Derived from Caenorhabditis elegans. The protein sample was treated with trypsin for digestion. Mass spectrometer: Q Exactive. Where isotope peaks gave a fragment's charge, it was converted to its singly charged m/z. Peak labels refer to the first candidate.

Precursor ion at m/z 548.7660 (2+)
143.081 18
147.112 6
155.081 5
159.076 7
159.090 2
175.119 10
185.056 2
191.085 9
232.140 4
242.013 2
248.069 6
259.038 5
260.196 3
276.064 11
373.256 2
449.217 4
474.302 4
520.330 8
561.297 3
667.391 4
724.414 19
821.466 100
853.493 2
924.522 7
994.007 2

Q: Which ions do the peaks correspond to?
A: {"175.119": "y1+ +R", "373.256": "y3+ +VV", "667.391": "y5+ +FF", "724.414": "y6+ +G", "821.466": "y7+ +P", "276.064": "b2+ +DC[+57.0215]", "248.069": "a2+", "155.081": "PG internal", "449.217": "PGFF internal"}

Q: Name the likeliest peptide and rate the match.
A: DC[+57.0215]PGFFVVR
Match probability: 99%